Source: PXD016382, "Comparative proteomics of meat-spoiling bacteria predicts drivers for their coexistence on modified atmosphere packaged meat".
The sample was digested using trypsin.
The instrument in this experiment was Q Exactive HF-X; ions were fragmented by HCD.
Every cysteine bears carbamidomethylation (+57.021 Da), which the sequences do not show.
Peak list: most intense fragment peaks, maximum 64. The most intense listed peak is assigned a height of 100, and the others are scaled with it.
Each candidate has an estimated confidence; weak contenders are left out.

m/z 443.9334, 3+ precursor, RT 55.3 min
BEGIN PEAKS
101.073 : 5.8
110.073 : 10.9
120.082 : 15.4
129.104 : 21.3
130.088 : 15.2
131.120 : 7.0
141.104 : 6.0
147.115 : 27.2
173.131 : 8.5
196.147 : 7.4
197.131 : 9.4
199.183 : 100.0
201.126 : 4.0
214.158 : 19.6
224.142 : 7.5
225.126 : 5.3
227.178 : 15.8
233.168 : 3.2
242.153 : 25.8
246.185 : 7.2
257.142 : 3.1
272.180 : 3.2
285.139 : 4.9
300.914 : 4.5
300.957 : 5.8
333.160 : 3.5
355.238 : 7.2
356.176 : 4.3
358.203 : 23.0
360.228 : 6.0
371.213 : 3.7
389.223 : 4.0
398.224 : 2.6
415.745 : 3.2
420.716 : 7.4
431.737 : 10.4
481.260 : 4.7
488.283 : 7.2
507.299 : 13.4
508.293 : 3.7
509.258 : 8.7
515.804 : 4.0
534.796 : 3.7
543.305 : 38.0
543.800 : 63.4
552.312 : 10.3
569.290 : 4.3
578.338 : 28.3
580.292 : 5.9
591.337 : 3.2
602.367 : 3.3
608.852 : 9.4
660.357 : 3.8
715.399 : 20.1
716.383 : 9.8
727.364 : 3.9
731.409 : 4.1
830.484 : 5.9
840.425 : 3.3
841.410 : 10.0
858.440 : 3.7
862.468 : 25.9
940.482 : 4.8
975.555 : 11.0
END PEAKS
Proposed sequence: LIQLFHAFNVK (99%)
Modified residues: none
Theoretical neutral mass: 1328.7605 Da
Backbone bonds with an ion: 10 of 10
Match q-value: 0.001
From protein: P-type Ca(2+) transporter (RAK27_10050, A0AAW9K9P9)
Position in protein: 798-808
Species: Carnobacterium maltaromaticum
Peptide ends: one end was not made by the enzyme
Order taken from the database: none
Ion assignments: 199.183 is a2, 543.800 is y9-NH3++, 578.338 is y5, 147.115 is y1, 862.468 is y7, 242.153 is internal IQ, 358.203 is y6++, 129.104 is y1-H2O, 715.399 is y6, 214.158 is internal IQ-CO, 227.178 is b2, 120.082 is imm(F), 130.088 is y1-NH3, 507.299 is y4, 975.555 is y8, 110.073 is imm(H), 431.737 is y7++, 552.312 is y9++, 608.852 is y10++, 246.185 is y2, 488.283 is y8++, 355.238 is b3, 360.228 is y3, 101.073 is imm(Q), 285.139 is internal FH, 356.176 is internal FHA, 389.223 is internal QLF, 333.160 is internal AFN, 257.142 is internal FH-CO, 398.224 is internal LFH